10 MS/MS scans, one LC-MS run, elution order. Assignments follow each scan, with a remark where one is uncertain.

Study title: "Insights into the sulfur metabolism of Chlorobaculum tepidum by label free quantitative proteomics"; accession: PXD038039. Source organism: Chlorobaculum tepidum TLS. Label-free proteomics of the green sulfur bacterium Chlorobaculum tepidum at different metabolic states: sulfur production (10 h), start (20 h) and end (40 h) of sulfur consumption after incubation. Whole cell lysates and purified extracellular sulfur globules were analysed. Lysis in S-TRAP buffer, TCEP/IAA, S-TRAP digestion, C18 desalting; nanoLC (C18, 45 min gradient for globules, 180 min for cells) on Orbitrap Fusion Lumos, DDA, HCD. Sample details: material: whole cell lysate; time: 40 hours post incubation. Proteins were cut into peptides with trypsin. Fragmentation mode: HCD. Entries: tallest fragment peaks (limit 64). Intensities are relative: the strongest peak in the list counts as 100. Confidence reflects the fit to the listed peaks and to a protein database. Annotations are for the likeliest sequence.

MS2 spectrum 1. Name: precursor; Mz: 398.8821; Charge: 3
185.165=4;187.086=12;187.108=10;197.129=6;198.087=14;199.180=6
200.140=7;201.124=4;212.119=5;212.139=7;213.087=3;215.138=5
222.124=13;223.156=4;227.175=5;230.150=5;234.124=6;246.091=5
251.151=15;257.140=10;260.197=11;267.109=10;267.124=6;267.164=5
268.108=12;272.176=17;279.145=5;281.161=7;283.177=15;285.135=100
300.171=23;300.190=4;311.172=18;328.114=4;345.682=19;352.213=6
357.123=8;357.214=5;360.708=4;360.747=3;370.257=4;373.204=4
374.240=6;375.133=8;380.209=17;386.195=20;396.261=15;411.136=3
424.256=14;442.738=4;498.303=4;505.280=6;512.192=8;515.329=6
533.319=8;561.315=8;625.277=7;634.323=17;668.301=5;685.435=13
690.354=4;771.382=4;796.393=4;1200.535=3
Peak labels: 260.20 y2; 374.24 y3; 505.28 y4; 634.32 y5; 771.38 y6; 386.20 y6++; 442.74 y7++; 198.09 b3; 311.17 b4; 424.26 b5; 561.32 b6; 281.16 b6++; 690.35 b7; 345.68 b7++; 357.21 y3-NH3; 283.18 a4; 396.26 a5; 533.32 a6; 357.12 internal-EMN-H2O; 375.13 internal-EMN; 512.19 internal-HEMN
Peptide call: GT[Dehydrated]GLLHEMNLK
Estimated probability: 85%
Next best: something unlisted (confidence 15%)
Monoisotopic mass: 1193.6227 Da | Mass error: +1.5 ppm | Bond coverage: 7 of 10 | Residues whose order the peaks leave open: G1-G3, L10-K11

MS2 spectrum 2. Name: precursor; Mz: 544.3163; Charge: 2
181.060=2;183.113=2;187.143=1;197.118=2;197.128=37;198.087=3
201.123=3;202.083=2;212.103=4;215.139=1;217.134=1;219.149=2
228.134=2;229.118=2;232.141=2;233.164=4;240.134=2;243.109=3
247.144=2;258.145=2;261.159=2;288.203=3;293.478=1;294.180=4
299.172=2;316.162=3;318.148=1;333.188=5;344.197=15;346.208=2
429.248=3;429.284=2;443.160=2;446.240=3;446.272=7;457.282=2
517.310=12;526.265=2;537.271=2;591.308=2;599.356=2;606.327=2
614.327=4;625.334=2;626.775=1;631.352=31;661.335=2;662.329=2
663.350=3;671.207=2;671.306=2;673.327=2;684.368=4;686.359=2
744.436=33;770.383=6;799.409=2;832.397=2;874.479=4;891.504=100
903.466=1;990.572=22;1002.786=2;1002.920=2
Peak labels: 232.14 y2; 333.19 y3; 446.27 y4; 517.31 y5; 631.35 y6; 744.44 y7; 891.50 y8; 990.57 y9; 197.13 b2; 344.20 b3; 457.28 b4; 316.16 y3-NH3; 429.25 y4-NH3; 614.33 y6-NH3; 874.48 y8-NH3; 625.33 b6-NH3; 429.28 a4; 187.14 internal-LT-CO; 215.14 internal-LT; 219.15 internal-VF-CO; 228.13 internal-LN; 233.16 internal-FL-CO; 247.14 internal-VF; 261.16 internal-FL; 299.17 internal-LNA; 446.24 internal-FLNA
Peptide call: PVFLNALTGR
Estimated probability: 99%
Monoisotopic mass: 1086.6186 Da | Mass error: -0.5 ppm | Bond coverage: 8 of 9 | Residues whose order the peaks leave open: G9-R10

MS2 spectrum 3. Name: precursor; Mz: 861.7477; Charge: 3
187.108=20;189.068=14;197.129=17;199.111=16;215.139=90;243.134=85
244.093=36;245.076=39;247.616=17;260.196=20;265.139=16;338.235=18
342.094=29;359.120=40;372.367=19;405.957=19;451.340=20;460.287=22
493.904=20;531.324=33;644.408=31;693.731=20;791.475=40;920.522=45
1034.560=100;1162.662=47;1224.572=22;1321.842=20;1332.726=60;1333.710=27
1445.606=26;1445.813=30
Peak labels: 460.29 y4; 531.32 y5; 644.41 y6; 791.48 y7; 920.52 y8; 1034.56 y9; 1162.66 y10; 243.13 b2; 1332.73 y12-CH4SO; 1445.81 y13-CH4SO; 215.14 a2; 244.09 internal-DQ; 245.08 internal-ED; 359.12 internal-DQD
Peptide call: LEDQDVDEEISM[Oxidation]KNEFLATIAR selected as M+1
Estimated probability: 90%
Monoisotopic mass: 2581.2218 Da | Bond coverage: 8 of 21 | Residues whose order the peaks leave open: L1-E2, D3-M12, T19-R22

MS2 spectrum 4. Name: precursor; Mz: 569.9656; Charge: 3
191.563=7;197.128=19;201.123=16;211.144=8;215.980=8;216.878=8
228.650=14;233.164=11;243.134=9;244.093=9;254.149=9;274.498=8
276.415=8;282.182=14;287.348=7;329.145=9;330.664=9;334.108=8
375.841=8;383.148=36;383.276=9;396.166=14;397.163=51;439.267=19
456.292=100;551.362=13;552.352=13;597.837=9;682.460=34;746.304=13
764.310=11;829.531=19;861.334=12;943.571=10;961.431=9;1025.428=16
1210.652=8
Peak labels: 456.29 y4; 228.65 y4++; 682.46 y6; 829.53 y7; 943.57 y8; 764.31 b7; 1025.43 b9; 439.27 y4-NH3; 552.35 y5-NH3; 329.15 b4-CH4SO; 746.30 b7-H2O; 861.33 b8-NH3; 961.43 b9-CH4SO; 211.14 internal-LP; 243.13 internal-EL; 282.18 internal-LPA
Peptide call: SGM[Oxidation]TEELNFILPALR selected as M+1
Estimated probability: 90%
Monoisotopic mass: 1705.8709 Da | Bond coverage: 4 of 14 | Residues whose order the peaks leave open: S1-L7, P12-R15

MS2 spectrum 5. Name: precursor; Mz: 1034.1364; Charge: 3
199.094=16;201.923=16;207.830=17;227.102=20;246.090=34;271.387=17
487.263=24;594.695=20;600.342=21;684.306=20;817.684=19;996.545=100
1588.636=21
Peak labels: 487.26 y5; 600.34 y6; 996.55 y10; 227.10 internal-PE
Peptide call: DGEDYVMMDTETFDQINVPEVAIGPASR selected as M+1
Estimated probability: 60%
Next best: something unlisted (confidence 40%)

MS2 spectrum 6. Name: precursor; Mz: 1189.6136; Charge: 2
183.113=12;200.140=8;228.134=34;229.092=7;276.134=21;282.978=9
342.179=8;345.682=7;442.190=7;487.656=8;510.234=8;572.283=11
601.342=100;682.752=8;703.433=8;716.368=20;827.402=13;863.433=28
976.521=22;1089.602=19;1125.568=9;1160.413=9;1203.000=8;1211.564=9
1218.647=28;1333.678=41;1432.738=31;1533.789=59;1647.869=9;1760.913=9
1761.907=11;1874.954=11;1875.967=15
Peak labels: 601.34 y5; 716.37 y6; 863.43 y7; 976.52 y8; 1089.60 y9; 1218.65 y10; 1333.68 y11; 1432.74 y12; 1533.79 y13; 1760.91 y15; 1874.95 y16; 228.13 b3; 827.40 b8-NH3; 200.14 a3; 229.09 internal-NN; 276.13 internal-FQ; 342.18 internal-NNI; 1761.91 y15 13C; 1875.97 y16 13C
Peptide call: GAVFQNNITVDELLFDGQQIR selected as M+1
Estimated probability: 98%
Monoisotopic mass: 2376.2074 Da | Bond coverage: 12 of 20 | Residues whose order the peaks leave open: G1-V3, F4-Q5, N7-I8, G17-R21

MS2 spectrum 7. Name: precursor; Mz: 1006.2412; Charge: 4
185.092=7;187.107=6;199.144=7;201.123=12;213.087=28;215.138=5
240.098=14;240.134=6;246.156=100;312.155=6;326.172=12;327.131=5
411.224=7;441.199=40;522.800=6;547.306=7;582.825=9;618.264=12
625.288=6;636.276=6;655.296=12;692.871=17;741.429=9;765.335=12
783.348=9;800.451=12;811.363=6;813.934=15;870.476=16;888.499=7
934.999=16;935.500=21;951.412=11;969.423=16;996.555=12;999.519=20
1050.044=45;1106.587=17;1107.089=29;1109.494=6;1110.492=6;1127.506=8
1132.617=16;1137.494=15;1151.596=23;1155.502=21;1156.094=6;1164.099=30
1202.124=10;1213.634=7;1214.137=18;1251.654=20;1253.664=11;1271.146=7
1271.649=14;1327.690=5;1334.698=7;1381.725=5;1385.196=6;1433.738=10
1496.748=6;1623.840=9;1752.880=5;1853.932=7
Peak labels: 246.16 y2; 741.43 y7; 888.50 y8; 522.80 y9++; 692.87 y12++; 813.93 y14++; 870.48 y15++; 935.00 y16++; 999.52 y17++; 1050.04 y18++; 1106.59 y19++; 1164.10 y20++; 1213.63 y21++; 1271.15 y22++; 1327.69 y23++; 1385.20 y24++; 1433.74 y25++; 636.28 b6; 783.35 b7; 969.42 b8; 1155.50 b9; 1253.66 y11-NH3; 1496.75 y13-NH3; 1752.88 y29-H2O++; 240.10 b2-H2O; 327.13 b3-H2O; 618.26 b6-H2O; 765.34 b7-H2O; 951.41 b8-H2O; 1137.49 b9-H2O; 1127.51 a9; 185.09 internal-SP; 213.09 internal-PD; 215.14 internal-LT; 326.17 internal-PDL; 441.20 internal-PDLD; 625.29 internal-PGHFW; 655.30 internal-PDLDVD; 811.36 internal-PGHFWW; 935.50 y16++ 13C; 1107.09 y19++ 13C; 1214.14 y21++ 13C; 1271.65 y22++ 13C
Peptide call: EQSPGHFWWPDLDVDLTEEIIENPERFPLVADAR selected as M+1
Estimated probability: 99%
Monoisotopic mass: 4019.9330 Da | Bond coverage: 20 of 33 | Residues whose order the peaks leave open: E1-H6, I21-E22, N23-E25, P28-D32, A33-R34

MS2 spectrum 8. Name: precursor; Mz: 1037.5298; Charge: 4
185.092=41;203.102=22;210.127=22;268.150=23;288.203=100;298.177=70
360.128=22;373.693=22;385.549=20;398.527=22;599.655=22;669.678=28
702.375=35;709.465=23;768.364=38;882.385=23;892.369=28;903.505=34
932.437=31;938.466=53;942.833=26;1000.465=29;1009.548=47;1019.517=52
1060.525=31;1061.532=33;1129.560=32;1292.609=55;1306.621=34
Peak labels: 288.20 y2; 702.38 y6; 932.44 y8; 1060.53 y9; 1292.61 y11; 203.10 b2; 185.09 b2-H2O; 298.18 b3-H2O; 1061.53 y9 13C
Peptide call: TTLLSMISGILRPNEGSVVVENQDIWTMKDDDLADLR selected as M+2
Estimated probability: 55%
Next best: something unlisted (confidence 45%)

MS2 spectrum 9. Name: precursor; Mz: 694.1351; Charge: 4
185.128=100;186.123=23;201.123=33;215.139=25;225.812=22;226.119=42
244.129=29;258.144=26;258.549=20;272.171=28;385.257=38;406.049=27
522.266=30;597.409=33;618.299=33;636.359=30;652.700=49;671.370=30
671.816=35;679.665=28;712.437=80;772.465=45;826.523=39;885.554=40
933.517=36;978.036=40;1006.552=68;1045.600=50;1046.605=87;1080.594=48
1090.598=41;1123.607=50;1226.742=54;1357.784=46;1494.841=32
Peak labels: 772.47 y7; 885.55 y8; 1226.74 y11; 1357.78 y12; 1494.84 y13; 978.04 y17++; 1006.55 y18++; 671.37 y18+++; 1123.61 y20++; 185.13 b2; 226.12 internal-VSG-H2O; 244.13 internal-VSG; 258.14 internal-AVS
Peptide call: IAVSGVSFGPSLYHMLEVLGKEAVLR selected as M+1
Estimated probability: 90%
Monoisotopic mass: 2771.5044 Da | Bond coverage: 9 of 25 | Residues whose order the peaks leave open: I1-A2, V3-V6, S7-F8, P10-Y13, L16-V18, G20-R26

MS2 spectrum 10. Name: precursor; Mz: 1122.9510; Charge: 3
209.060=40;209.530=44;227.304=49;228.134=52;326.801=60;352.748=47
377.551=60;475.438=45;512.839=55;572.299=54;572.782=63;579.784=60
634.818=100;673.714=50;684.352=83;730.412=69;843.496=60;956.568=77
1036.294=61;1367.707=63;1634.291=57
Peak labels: 730.41 y6; 843.50 y7; 956.57 y8; 634.82 b12++; 1367.71 b13; 684.35 b13++
Peptide call: TAVM[Oxidation]VSHIADLNVIITSSEVEALILENNLIK selected as M+1
Estimated probability: 60%
Next best: something unlisted (confidence 40%)